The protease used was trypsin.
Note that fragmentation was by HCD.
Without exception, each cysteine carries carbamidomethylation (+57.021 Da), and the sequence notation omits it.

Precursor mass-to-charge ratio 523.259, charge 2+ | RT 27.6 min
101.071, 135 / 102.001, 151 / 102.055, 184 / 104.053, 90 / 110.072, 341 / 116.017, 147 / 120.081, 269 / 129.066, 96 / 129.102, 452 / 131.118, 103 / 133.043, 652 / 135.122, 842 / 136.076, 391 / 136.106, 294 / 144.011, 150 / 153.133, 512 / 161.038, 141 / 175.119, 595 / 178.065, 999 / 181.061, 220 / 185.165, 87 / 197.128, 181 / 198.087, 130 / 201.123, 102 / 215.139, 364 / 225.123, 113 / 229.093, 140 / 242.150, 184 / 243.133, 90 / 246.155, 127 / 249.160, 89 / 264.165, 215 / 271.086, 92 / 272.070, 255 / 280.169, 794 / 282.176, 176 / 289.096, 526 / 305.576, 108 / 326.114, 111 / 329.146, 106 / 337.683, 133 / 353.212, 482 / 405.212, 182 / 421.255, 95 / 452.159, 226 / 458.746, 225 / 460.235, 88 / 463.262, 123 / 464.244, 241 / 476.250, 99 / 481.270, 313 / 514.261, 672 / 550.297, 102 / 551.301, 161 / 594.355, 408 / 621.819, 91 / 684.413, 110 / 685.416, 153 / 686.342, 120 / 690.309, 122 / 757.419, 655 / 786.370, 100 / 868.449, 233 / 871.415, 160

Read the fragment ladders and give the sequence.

The precursor has m/z 523.259 and charge 2+, which gives a neutral mass of 1044.503 Da.

With water plus a proton (19.018) as the starting point, the y ladder from the C-terminus reads:
y1 153.133: +134.115 = K(+6.02)
y2 282.176: +129.043 = E
y3 353.212: +71.036 = A
y4 481.270: +128.058 = Q
y5 594.355: +113.085 = L/I
y6 757.419: +163.064 = Y
What is left from the last y ion to MH+: 288.09 = a gap (could be C(+57.02) + Q, in either order)

b series (read from the N-terminus; start 1.007, a proton):
b2 289.096: +288.089 = a gap (could be C(+57.02) + Q, in either order)
b3 452.159: +163.063 = Y

The steps fix {288.089}YLQAEK(+6.02), where a mass stands for residues that they leave open. Any L could be I.

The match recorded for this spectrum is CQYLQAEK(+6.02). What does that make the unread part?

C(+57.02)Q accounts for the 288.089 gap (calc. 288.089).
Its calculated mass is 1044.501 Da, and the precursor gives 1044.503.

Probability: 0.99
Labelled peaks:
101.071,immonium Q
102.055,immonium E
133.043,a1
135.122,y1-H2O
136.076,immonium Y
136.106,y1-NH3
153.133,y1
242.150,internal LQ
264.165,y2-H2O
271.086,b2-H2O
272.070,b2-NH3
282.176,y2
289.096,b2
329.146,internal QAE
353.212,y3
405.212,internal QYL
452.159,b3
463.262,y4-H2O
464.244,y4-NH3
476.250,internal YLQA
481.270,y4
594.355,y5
757.419,y6
868.449,y7-NH3